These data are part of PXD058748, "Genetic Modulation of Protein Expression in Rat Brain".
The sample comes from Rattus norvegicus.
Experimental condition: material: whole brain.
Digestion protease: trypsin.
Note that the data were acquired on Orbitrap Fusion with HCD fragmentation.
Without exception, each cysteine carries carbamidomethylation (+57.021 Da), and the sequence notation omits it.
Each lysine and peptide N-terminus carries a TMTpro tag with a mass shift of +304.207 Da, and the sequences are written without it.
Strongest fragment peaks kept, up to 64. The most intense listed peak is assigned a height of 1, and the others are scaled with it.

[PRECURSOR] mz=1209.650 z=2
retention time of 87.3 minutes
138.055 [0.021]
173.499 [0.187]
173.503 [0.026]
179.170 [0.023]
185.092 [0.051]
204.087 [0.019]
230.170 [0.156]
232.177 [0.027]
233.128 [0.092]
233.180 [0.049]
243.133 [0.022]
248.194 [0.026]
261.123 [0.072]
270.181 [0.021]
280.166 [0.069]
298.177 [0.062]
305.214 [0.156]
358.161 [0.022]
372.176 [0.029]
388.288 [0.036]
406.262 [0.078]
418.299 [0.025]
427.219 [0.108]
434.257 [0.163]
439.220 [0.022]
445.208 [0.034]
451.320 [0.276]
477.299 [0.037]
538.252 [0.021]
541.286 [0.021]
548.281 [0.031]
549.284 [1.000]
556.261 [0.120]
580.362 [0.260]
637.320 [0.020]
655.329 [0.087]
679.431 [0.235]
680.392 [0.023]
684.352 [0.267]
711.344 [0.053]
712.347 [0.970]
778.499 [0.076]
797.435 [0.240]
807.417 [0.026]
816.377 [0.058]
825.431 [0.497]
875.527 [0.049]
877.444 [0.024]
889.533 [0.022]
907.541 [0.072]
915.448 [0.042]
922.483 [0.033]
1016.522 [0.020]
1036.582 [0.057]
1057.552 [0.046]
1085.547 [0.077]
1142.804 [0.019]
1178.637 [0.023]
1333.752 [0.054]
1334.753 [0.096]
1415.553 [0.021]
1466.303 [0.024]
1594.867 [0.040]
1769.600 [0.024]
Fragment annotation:
451.320 → y1
580.362 → y2
679.431 → y3
778.499 → y4
907.541 → y5
1036.582 → y6
1333.752 → y9
797.435 → y11²⁺
434.257 → b1
549.284 → b2
712.347 → b3
825.431 → b4
922.483 → b5
1085.547 → b6
889.533 → y5-H2O
807.417 → b4-H2O
406.262 → a1
684.352 → a3
1057.552 → a6
185.092 → internal-PS
233.128 → internal-PY-CO
243.133 → internal-IE
261.123 → internal-PY
280.166 → internal-PSI-H2O
298.177 → internal-PSI
358.161 → internal-EEV
372.176 → internal-IEE
427.219 → internal-PSIE
445.208 → internal-PYPS
556.261 → internal-PSIEE
655.329 → internal-PSIEEV
305.214 → whole tag
Suggested sequence: EDYIPYPSIEEVVEK
Reliability: high
Lower-ranked matches: none
Modifications: only the fixed ones
Chemical formula: C99[13C]14H174N18[15N]4O35
Monoisotopic mass: 2417.2863 Da
Backbone bonds with an ion: 12 of 14
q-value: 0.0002
Source protein: RAP1 GTPase activating protein 2 (Rap1gap2, A0A8I6AMZ1)
Location: 160-174
Order not fixed by the main ion series: P7-I9